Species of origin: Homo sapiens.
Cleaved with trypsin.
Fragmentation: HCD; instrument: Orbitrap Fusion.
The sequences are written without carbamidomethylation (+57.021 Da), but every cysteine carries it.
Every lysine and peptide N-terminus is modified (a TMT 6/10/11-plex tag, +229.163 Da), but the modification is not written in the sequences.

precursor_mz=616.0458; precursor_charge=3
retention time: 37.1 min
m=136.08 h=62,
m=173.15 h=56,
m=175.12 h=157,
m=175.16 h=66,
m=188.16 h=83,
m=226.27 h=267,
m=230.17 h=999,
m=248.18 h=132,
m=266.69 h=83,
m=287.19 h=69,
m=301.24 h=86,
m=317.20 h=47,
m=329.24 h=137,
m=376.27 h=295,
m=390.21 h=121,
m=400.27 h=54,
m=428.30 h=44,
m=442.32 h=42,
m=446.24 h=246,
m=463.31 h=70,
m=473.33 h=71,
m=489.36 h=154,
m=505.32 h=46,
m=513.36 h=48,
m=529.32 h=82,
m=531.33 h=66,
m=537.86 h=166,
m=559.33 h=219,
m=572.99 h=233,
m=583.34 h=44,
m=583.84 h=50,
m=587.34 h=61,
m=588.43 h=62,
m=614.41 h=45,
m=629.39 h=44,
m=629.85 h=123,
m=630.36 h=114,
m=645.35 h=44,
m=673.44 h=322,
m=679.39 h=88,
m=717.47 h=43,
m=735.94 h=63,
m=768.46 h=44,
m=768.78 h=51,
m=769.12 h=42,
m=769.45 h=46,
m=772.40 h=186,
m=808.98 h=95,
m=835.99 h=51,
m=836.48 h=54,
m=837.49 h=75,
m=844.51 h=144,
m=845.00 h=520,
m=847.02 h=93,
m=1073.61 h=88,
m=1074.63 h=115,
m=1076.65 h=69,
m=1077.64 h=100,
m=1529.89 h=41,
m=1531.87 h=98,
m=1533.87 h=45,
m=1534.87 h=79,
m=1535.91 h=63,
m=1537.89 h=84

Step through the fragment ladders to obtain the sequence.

The precursor m/z of 616.0458 at charge 3+ translates to a neutral mass of 1845.116 Da.

Starting from water plus a proton (19.018), the y series reads from the C-terminus:
y1 376.27: +357.25 = K(+229.16)
y2 489.36: +113.09 = L/I
y3 588.43: +99.07 = V
y4 717.47: +129.04 = E
What remains between the final y ion and the whole peptide (MH+)? 1128.65 = an open gap

From the N-terminus, the b series, with one proton (1.007) as its origin:
b1 287.19: +286.18 = G with the terminal +229.16
b2 400.27: +113.08 = L/I
b3 529.32: +129.05 = E
b5 772.40: +243.08 = a gap that could be D + Q, or E + N

Given the precursor mass, the b ion at 772.40 and the y ion at 717.47 break bonds that are 357.26 apart: K(+229.16)

So far the sequence reads GLE{243.08}KEVLK, with masses in place of the unread parts. L = Leu or Ile.

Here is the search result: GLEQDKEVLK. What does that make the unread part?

The gap of 243.08 is QD, calculated 243.086.
The peptide's calculated mass is 1845.118 Da.

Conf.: 99%
Fragment ions: 230.17 tag ion; 287.19 b1; 376.27 y1; 400.27 b2; 489.36 y2; 529.32 b3; 537.86 y5^2; 588.43 y3; 629.85 b7^2; 679.39 b8^2; 717.47 y4; 735.94 b9^2; 772.40 b5